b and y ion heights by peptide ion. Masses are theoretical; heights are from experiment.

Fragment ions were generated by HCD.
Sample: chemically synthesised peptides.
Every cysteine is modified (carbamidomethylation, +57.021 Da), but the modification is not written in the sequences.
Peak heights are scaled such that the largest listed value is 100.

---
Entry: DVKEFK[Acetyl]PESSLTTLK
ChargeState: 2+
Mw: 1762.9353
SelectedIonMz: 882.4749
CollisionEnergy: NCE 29
mz: [147.113, 215.103, 260.197, 343.198, 361.245, 462.292, 472.240, 573.324, 619.309, 662.408, 749.440, 775.427, 789.414, 824.961, 878.483, 975.536, 1015.509, 1145.641, 1189.573, 1292.710, 1421.752]
i: [8, 3, 7, 7, 8, 9, 29, 1, 12, 3, 8, 30, 29, 9, 3, 100, 3, 21, 2, 21, 18]
label: ["y1", "b2", "y2", "b3", "y3", "y4", "b4", "y10^2", "b5", "y6", "y7", "y13^2", "b6", "y14^2", "y8", "y9", "b8", "y10", "b10", "y11", "y12"]

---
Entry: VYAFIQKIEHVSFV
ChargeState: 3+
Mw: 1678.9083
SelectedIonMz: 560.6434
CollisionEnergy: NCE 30
mz: [118.086, 263.139, 265.155, 334.176, 352.187, 451.255, 479.771, 481.245, 543.801, 588.314, 594.329, 600.343, 615.338, 664.872, 673.877, 708.388, 709.396, 717.357, 781.922, 790.927, 830.441, 958.536, 1086.594, 1092.609, 1199.678, 1229.668]
i: [21, 63, 41, 22, 12, 6, 3, 3, 7, 18, 3, 21, 38, 5, 27, 9, 100, 10, 8, 65, 18, 21, 17, 3, 8, 5]
label: ["y1", "b2", "y2", "b3", "y3", "y4", "y8^2", "b4", "y9^2", "y5", "b5", "y10^2", "b10^2", "b11^2", "y11^2", "b12^2", "y12^2", "y6", "b13^2", "y13^2", "y7", "y8", "y9", "b9", "y10", "b10"]

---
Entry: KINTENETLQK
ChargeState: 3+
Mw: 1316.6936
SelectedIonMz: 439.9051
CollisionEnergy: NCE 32
mz: [147.113, 242.186, 275.171, 356.229, 388.255, 457.277, 489.303, 586.320, 618.346, 700.362, 732.389, 829.405]
i: [100, 30, 59, 30, 85, 59, 100, 33, 37, 19, 67, 7]
label: ["y1", "b2", "y2", "b3", "y3", "b4", "y4", "b5", "y5", "b6", "y6", "b7"]

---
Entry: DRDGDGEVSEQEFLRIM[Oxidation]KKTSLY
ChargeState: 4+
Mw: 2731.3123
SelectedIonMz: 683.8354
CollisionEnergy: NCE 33
mz: [182.081, 272.135, 295.165, 308.620, 373.141, 387.162, 422.675, 444.184, 466.191, 483.245, 559.211, 578.331, 611.340, 616.232, 634.873, 708.408, 739.435, 745.275, 772.929, 836.958, 844.343, 901.479, 931.375, 944.995, 994.530, 1060.418]
i: [14, 3, 5, 1, 7, 2, 2, 4, 5, 1, 18, 4, 5, 24, 5, 12, 2, 100, 15, 16, 18, 7, 5, 16, 2, 4]
label: ["y1", "b2", "y2", "b6^2", "b7^2", "b3", "b8^2", "b4", "b9^2", "y4", "b5", "y9^2", "y5", "b6", "y10^2", "y11^2", "y6", "b7", "y12^2", "y13^2", "b8", "y14^2", "b9", "y15^2", "y16^2", "b10"]

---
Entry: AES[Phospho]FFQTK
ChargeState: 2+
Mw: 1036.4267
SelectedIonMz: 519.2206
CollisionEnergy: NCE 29
mz: [147.113, 201.087, 248.160, 368.085, 376.219, 483.702, 523.287, 670.356, 837.354, 966.397]
i: [22, 68, 54, 14, 39, 5, 100, 48, 65, 3]
label: ["y1", "b2", "y2", "b3", "y3", "y7^2", "y4", "y5", "y6", "y7"]

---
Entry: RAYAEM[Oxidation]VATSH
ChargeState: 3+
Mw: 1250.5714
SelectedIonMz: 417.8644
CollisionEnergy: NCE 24
mz: [156.077, 208.100, 228.146, 231.627, 243.109, 257.635, 296.148, 331.152, 344.156, 369.666, 391.209, 395.674, 415.194, 419.200, 454.718, 462.246, 514.262, 591.289, 661.297, 738.324, 837.392]
i: [40, 2, 4, 1, 26, 4, 10, 17, 36, 55, 28, 1, 100, 3, 1, 69, 62, 88, 9, 44, 4]
label: ["y1", "y4^2", "b2", "b4^2", "y2", "y5^2", "b5^2", "y6^2", "y3", "b6^2", "b3", "y7^2", "y4", "b7^2", "b8^2", "b4", "y5", "b5", "y6", "b6", "b7"]

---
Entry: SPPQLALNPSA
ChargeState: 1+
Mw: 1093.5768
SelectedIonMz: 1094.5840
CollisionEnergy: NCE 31
mz: [185.092, 274.140, 282.145, 388.183, 410.203, 523.287, 572.304, 594.325, 685.388, 707.409, 821.452, 910.499, 918.504, 1007.552]
i: [20, 31, 6, 11, 24, 60, 3, 100, 5, 92, 77, 8, 4, 14]
label: ["b2", "y3", "b3", "y4", "b4", "b5", "y6", "b6", "y7", "b7", "b8", "y9", "b9", "y10"]

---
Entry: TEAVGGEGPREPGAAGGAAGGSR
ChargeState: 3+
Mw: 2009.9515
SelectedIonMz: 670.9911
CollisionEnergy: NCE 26
mz: [231.098, 302.135, 376.194, 401.203, 447.231, 458.225, 464.733, 518.268, 542.257, 575.290, 632.311, 644.289, 654.813, 655.832, 684.342, 690.331, 703.348, 748.864, 777.374, 805.885, 831.407, 855.419, 890.938, 928.460, 955.459, 1083.506]
i: [30, 34, 3, 8, 4, 1, 5, 2, 1, 4, 11, 2, 2, 6, 19, 2, 6, 5, 17, 100, 1, 32, 54, 3, 2, 2]
label: ["b2", "b3", "y4", "b4", "y5", "b5", "y12^2", "y6", "b11^2", "y7", "y8", "b7", "b14^2", "y15^2", "y16^2", "b15^2", "y9", "y17^2", "y18^2", "y19^2", "y11", "y20^2", "y21^2", "y12", "y22^2", "b11"]

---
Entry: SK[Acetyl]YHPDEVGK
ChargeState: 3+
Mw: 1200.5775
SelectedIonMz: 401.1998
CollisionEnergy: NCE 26
mz: [147.113, 204.134, 258.145, 279.637, 303.203, 322.666, 385.677, 391.196, 421.208, 432.245, 450.198, 472.727, 547.272, 557.780, 558.267, 644.325, 781.384, 899.389]
i: [12, 10, 25, 3, 8, 51, 2, 24, 6, 9, 8, 49, 13, 27, 22, 100, 2, 9]
label: ["y1", "y2", "b2", "b4^2", "y3", "y6^2", "b6^2", "y7^2", "b3", "y4", "b7^2", "y8^2", "y5", "y9^2", "b4", "y6", "y7", "b7"]

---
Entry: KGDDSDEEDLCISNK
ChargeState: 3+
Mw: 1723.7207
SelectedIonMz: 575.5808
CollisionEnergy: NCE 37
mz: [147.113, 186.124, 261.156, 301.151, 311.155, 348.188, 367.697, 416.178, 461.272, 503.210, 618.237, 621.302, 734.387, 747.279, 849.413, 876.322, 978.456, 991.349, 1104.433, 1264.463]
i: [28, 2, 40, 13, 8, 100, 3, 26, 59, 19, 81, 95, 27, 56, 25, 23, 6, 83, 12, 3]
label: ["y1", "b2", "y2", "b3", "y5^2", "y3", "y6^2", "b4", "y4", "b5", "b6", "y5", "y6", "b7", "y7", "b8", "y8", "b9", "b10", "b11"]

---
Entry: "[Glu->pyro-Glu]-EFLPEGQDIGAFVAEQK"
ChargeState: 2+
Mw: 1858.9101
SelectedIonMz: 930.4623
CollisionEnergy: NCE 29
mz: [147.113, 275.171, 372.192, 404.214, 469.245, 475.251, 574.320, 598.287, 655.309, 721.388, 744.870, 783.367, 792.425, 801.412, 849.446, 898.394, 962.531, 1011.478, 1068.500, 1077.557, 1139.537, 1205.616, 1262.638, 1391.680, 1488.733]
i: [5, 9, 2, 6, 3, 23, 9, 2, 2, 11, 100, 2, 5, 6, 36, 3, 11, 1, 2, 16, 1, 4, 19, 3, 6]
label: ["y1", "y2", "b3", "y3", "b4", "y4", "y5", "b5", "b6", "y6", "y14^2", "b7", "y7", "y15^2", "y8", "b8", "y9", "b9", "b10", "y10", "b11", "y11", "y12", "y13", "y14"]